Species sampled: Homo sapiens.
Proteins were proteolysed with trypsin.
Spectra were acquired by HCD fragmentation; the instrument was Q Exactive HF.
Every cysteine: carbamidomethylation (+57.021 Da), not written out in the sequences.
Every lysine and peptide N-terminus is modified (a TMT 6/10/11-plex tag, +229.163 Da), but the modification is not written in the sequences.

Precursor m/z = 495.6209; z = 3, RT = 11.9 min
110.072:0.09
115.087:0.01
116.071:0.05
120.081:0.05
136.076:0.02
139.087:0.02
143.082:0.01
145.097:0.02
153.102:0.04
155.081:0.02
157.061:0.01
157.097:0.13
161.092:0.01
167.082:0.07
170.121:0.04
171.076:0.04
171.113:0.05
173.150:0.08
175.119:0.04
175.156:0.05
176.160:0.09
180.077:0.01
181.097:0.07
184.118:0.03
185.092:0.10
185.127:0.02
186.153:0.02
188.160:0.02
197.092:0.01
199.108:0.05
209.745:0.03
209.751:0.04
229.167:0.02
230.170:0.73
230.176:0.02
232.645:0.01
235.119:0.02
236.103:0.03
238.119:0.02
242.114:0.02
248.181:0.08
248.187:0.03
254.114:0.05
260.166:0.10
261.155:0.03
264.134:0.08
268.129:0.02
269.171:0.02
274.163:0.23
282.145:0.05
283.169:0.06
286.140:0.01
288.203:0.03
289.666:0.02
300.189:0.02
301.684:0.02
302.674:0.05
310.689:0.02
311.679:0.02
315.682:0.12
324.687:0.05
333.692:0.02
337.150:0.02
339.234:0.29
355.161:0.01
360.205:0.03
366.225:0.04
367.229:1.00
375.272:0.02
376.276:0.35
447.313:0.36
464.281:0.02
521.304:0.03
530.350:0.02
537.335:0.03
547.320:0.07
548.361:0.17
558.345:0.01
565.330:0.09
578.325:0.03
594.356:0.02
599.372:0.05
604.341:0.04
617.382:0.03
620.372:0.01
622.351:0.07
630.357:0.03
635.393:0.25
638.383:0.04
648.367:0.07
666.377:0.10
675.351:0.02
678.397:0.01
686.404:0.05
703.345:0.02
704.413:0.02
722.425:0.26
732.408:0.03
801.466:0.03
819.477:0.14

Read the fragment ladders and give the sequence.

The precursor ion (m/z 495.6209, charge 3+) has a neutral mass of 1483.841 Da.

y ladder (C-terminus first), start = water + proton (19.018):
y1 376.276: +357.258 = K(+229.16)
y2 447.313: +71.037 = A
y3 548.361: +101.048 = T
y4 635.393: +87.032 = S
y5 722.425: +87.032 = S
y6 819.477: +97.052 = P
How far from the last y ion to MH+? 665.37 = an unread stretch

The b series goes from the N-terminus, and its starting value is a proton (1.007):
b1 367.229: +366.222 = H with the terminal +229.16
b2 464.281: +97.052 = P
b3 565.330: +101.049 = T
b4 666.377: +101.047 = T

HPTTPSSTAK matches; calculated mass 1483.840 Da.

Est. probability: 99%
Peaks accounted for:
ion	m/z
imm. H	110.072
PS-CO internal	157.097
PS-H2O internal	167.082
PT-CO internal	171.113
PT-H2O internal	181.097
b1++	184.118
PS internal	185.092
PT internal	199.108
cleaved tag	230.170
b2++	232.645
TPS-H2O internal	268.129
b3-H2O++	274.163
b3++	283.169
TPS internal	286.140
b4-H2O++	324.687
b4++	333.692
a1+	339.234
b1+	367.229
y1+	376.276
y2+	447.313
b2+	464.281
y3-H2O+	530.350
a3+	537.335
b3-H2O+	547.320
y3+	548.361
b3+	565.330
y4-H2O+	617.382
y4+	635.393
a4+	638.383
b4-H2O+	648.367
b4+	666.377
y5-H2O+	704.413
y5+	722.425
y6-H2O+	801.466
y6+	819.477